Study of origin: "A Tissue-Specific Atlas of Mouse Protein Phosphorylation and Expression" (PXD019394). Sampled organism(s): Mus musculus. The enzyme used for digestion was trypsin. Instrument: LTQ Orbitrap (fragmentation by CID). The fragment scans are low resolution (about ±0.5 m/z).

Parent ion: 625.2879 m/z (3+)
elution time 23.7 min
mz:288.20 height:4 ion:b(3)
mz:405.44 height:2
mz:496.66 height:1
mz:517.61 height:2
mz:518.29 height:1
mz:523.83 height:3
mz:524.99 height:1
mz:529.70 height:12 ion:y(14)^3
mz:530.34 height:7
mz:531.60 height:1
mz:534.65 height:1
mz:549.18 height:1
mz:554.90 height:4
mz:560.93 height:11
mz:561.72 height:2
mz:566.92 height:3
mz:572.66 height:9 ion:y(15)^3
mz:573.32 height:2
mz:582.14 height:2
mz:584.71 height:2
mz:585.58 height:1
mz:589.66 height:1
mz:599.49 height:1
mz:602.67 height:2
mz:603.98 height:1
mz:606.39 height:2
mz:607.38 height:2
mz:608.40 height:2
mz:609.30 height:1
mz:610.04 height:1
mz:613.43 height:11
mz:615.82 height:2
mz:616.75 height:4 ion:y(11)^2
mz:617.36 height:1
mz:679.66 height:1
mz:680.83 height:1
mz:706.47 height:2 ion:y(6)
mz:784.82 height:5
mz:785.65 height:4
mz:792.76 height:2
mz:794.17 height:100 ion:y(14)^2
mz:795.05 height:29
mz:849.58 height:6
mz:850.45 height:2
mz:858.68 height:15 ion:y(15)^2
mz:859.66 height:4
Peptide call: SAEPEQSHSNTSTLTER, probability 0.99
Precursor error: -1.6 ppm; Backbone bonds with an ion: 4 of 16; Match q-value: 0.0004; Order taken from the database: S1-A2, P4-Q6, S7-T11, S12-R17